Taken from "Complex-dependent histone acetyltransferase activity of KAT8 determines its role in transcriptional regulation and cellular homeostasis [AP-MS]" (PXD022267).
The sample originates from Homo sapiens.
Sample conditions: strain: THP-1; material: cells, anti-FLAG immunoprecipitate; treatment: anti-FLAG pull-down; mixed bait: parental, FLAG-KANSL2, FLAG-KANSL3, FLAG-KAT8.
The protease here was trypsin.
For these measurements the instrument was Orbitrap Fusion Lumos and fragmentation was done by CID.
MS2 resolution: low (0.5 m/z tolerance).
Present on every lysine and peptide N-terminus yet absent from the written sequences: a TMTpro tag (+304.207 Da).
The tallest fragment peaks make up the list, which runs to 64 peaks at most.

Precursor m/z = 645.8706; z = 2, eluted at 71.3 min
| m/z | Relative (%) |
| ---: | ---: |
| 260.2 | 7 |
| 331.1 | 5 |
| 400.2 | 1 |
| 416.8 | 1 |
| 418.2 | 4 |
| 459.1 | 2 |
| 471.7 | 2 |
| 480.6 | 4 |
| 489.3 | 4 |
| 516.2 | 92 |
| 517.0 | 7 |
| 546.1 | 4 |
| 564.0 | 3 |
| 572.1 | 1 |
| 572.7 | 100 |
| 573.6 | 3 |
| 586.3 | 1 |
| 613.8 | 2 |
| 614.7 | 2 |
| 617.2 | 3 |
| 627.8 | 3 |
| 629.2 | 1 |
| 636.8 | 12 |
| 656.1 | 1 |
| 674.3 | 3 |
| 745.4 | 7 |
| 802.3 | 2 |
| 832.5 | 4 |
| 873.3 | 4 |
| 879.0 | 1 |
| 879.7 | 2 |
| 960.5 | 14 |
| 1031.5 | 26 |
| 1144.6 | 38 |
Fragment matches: {"y2 +LQ": 260.2, "y3 +A": 331.1, "y5 +SQ": 546.1, "y6 +Q": 674.3, "y7 +Q": 802.3, "y8 +A": 873.3, "b1 +L": 418.2, "b2 +A": 489.3, "b3 +Q": 617.2, "b4 +Q": 745.4, "b5 +S": 832.5, "b6 +Q": 960.5, "b7 +A": 1031.5, "b8 +L": 1144.6, "parent-H2O^2": 636.8}
Hits:
1) LAQQSQALQ | 0.99
Mods: only the fixed ones
Elemental formula: C49[13C]7H96N14[15N]2O18
Theoretical neutral mass: 1289.7264 Da
Mass error: +0.2 ppm
Intensity explained: 37%
Backbone bonds with an ion: 8 of 8
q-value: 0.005
Specificity: one end was not made by the enzyme
Order taken from the database: none